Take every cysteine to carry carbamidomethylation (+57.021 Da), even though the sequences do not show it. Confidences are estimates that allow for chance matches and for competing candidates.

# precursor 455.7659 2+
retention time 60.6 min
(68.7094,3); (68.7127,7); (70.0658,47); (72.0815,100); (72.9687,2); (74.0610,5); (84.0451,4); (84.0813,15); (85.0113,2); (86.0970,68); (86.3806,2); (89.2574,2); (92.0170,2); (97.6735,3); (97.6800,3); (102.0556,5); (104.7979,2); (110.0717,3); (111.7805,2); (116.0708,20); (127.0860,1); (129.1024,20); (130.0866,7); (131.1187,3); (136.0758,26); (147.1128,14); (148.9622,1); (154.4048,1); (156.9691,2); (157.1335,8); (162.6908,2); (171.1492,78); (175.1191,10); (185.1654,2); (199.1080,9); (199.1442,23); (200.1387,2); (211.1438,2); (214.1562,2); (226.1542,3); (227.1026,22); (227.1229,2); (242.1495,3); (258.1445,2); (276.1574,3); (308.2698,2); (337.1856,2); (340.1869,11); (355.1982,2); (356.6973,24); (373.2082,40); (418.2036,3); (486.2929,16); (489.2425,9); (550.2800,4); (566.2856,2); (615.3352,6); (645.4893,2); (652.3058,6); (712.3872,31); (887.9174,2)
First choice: VVPELPEK
Certainty: near certain, 99%
Formula: C42H71N9O13; Calculated monoisotopic mass: 909.5171 Da; Mass error: +0.1 ppm; Matched intensity: 78%; Backbone bonds with an ion: 6 of 7; Source protein: Small ribosomal subunit protein mS41 (LtaPh_3306500, A0A640KQY2); Location: 141-148; Precursor neutral mass: 909.517 Da; Residues whose order the peaks leave open: none
Explained peaks: V immonium at 72.0815, a2 at 171.1492, L/I immonium at 86.0970, P immonium at 70.0658, y3 at 373.2082, y6 at 712.3872, y6^2 at 356.6973, b2 at 199.1442, internal PE at 227.1026, y1-H2O at 129.1024, y4 at 486.2929, K-NH3 immonium at 84.0813, y1 at 147.1128, internal PEL at 340.1869, internal PE-CO at 199.1080, y1-NH3 at 130.0866, y5 at 615.3352, E immonium at 102.0556, E-H2O immonium at 84.0451, y2 at 276.1574, y3-H2O at 355.1982, y2-H2O at 258.1445, internal PELPE at 566.2856, internal LP at 211.1438

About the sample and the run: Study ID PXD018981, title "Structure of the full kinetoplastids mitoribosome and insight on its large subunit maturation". The study's record names Leishmania tarentolae and Trypanosoma cruzi cruzi. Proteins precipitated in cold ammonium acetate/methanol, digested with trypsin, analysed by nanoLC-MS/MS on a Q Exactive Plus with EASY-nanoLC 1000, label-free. The enzyme used for digestion was trypsin. Fragmentation by HCD.